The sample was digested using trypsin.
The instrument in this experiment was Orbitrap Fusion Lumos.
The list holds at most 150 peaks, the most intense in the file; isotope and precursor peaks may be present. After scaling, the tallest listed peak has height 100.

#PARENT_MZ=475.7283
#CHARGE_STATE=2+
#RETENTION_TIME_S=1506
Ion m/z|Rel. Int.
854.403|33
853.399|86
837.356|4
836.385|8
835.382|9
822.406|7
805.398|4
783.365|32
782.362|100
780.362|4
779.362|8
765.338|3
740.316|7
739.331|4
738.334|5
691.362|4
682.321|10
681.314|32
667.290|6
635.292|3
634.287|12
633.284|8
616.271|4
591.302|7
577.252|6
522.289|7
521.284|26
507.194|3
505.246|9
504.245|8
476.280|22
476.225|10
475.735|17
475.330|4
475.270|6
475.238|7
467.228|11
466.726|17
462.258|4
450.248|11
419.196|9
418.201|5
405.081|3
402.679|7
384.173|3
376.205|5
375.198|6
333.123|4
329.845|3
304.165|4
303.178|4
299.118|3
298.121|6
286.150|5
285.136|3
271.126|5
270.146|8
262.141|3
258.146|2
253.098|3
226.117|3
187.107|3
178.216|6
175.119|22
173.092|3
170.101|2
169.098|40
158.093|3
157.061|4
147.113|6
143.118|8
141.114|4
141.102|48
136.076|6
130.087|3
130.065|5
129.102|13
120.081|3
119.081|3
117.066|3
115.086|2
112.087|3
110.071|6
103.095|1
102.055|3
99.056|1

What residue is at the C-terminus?
The residue is arginine (R).

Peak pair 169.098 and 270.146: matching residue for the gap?
With a residue mass of 101.048, threonine (T) matches the gap of 101.048.

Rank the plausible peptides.
PATC[+57.0215]AFQR
Assignment confidence: firm

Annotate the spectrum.
175.119  y1+
303.178  y2+
450.248  y3+
521.284  y4+
681.314  y5+
782.362  y6+
853.399  y7+
169.098  b2+
270.146  b3+
158.093  y1-NH3+
286.150  y2-NH3+
765.338  y6-NH3+
835.382  y7-H2O+
418.201  y7-H2O++
141.102  a2+
466.726  prec-H2O++
173.092  int(AT)
333.123  int(ATC[+57.0215])
112.087  immonium R-NH3
120.081  immonium F
170.101  b2+ iso1
467.228  prec-H2O++ iso1
522.289  y4+ iso1
682.321  y5+ iso1
783.365  y6+ iso1
836.385  y7-H2O+ iso1
854.403  y7+ iso1